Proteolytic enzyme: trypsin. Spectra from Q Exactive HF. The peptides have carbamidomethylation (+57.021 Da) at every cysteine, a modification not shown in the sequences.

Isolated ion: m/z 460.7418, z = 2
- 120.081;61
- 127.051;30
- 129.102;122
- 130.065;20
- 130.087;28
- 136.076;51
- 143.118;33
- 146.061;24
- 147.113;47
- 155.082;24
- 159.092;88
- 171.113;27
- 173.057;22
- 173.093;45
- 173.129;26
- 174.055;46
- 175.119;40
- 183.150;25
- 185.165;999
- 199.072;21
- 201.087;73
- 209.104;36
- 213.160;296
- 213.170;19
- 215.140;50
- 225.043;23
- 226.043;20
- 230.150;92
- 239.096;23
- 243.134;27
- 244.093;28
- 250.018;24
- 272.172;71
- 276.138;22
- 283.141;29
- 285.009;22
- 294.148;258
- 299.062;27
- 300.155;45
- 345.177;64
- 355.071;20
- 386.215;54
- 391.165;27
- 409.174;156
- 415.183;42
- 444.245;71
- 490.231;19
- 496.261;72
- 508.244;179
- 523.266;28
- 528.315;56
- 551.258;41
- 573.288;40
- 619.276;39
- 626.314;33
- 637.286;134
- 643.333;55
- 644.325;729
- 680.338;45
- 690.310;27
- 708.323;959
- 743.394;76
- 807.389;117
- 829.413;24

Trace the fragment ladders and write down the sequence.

Neutral mass 919.469 Da (precursor m/z 460.7418, 2+).

With water plus a proton (19.018) as the starting point, the y ladder from the C-terminus reads:
y1 147.113: +128.095 = K
y2 294.148: +147.035 = M(+15.99)
y3 409.174: +115.026 = D
y4 508.244: +99.070 = V
y5 637.286: +129.042 = E
y6 708.323: +71.037 = A
y7 807.389: +99.066 = V
How far from the last y ion to MH+? 113.09 = L/I

Matched to LVAEVDM[+15.9949]K, 919.468 Da calc. The ladders do not distinguish L from I.

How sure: confident, 99%
Fragment assignments:
147.113 → y(1)
294.148 → y(2)
409.174 → y(3)
508.244 → y(4)
637.286 → y(5)
708.323 → y(6)
807.389 → y(7)
213.160 → b(2)
129.102 → y(1)-H2O
130.087 → y(1)-NH3
230.150 → y(2)-CH4SO
276.138 → y(2)-H2O
345.177 → y(3)-CH4SO
391.165 → y(3)-H2O
444.245 → y(4)-CH4SO
490.231 → y(4)-H2O
573.288 → y(5)-CH4SO
619.276 → y(5)-H2O
644.325 → y(6)-CH4SO
690.310 → y(6)-H2O
743.394 → y(7)-CH4SO
185.165 → a(2)
143.118 → int(VA-CO)
171.113 → int(VA)
173.093 → int(AE-CO)
201.087 → int(AE)
300.155 → int(VAE)
415.183 → int(AEVD)